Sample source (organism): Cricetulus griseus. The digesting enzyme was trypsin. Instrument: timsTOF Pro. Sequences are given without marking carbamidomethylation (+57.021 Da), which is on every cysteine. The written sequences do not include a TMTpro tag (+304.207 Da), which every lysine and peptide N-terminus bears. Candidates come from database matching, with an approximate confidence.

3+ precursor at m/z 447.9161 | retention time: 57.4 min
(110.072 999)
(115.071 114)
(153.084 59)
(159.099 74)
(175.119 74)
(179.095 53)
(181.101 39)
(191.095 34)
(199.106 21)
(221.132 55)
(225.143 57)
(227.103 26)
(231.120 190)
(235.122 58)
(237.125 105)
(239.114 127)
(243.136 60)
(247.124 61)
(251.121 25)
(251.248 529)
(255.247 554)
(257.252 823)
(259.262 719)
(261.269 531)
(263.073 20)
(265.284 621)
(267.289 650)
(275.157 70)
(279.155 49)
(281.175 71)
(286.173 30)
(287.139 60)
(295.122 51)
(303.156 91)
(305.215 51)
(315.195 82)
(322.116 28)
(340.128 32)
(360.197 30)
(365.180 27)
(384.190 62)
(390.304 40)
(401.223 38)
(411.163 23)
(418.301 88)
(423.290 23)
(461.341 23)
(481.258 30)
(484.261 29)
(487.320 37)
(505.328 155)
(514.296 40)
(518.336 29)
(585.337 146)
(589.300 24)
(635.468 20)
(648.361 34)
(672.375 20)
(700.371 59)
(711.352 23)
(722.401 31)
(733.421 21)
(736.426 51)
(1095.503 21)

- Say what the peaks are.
  110.072 (immonium H), 505.328 (b2), 585.337 (y5), 418.301 (b1), 175.119 (y1), 384.190 (y3-NH3), 287.139 (y2-NH3), 700.371 (y6), 305.215 (tag ion), 390.304 (a1), 514.296 (y4), 487.320 (b2-H2O), 340.128 (internal-SHD), 322.116 (internal-SHD-H2O), 411.163 (internal-SHDA)

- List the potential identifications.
  LSHDALPER (0.90)

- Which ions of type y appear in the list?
  y1, y4, y5 and y6.

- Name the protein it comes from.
  Alpha-mannosidase (Man2a2, G3IG18), residues 630 to 638.

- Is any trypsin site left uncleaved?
  No missed cleavages.

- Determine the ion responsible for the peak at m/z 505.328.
  m/z 505.328, ion b2, the first 2 residues (LS), charge 1+.